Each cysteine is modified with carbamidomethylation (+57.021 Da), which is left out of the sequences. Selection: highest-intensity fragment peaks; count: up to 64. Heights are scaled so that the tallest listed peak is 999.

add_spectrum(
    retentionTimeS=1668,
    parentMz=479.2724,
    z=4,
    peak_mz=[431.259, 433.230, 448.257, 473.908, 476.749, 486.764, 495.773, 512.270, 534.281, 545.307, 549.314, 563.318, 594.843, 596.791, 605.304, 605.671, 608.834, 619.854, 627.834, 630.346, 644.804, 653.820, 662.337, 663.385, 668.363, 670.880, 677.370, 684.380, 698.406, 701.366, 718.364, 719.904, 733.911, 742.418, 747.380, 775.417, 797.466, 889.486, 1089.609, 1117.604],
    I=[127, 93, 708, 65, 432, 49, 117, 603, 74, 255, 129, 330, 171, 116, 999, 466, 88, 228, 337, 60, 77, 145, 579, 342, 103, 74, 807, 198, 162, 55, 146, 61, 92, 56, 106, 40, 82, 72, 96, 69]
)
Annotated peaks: 448.257 y4, 605.671 y16(3+), 608.834 b11(2+), 668.363 b12-H2O(2+), 677.370 b12(2+), 698.406 y6, 733.911 b13(2+), 797.466 y7, 1089.609 a10, 1117.604 b10
Suggested sequence: VEFRADKTGIVHIPFGK
Confidence: fairly confident
PTMs: none
Chemical formula: C89H140N24O23
Error: +4.3 ppm
Share of listed intensity explained: 30%
Neutral mass: 1913.060 Da

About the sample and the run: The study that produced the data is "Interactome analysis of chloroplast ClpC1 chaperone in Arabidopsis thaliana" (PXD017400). Taxon: Arabidopsis thaliana. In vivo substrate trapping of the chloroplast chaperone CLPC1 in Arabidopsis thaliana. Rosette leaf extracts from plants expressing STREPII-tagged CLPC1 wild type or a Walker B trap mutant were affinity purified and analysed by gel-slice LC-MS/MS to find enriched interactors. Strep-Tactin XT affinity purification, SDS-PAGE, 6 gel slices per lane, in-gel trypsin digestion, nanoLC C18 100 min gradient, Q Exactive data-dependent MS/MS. Enzyme: trypsin. Measured on Q Exactive.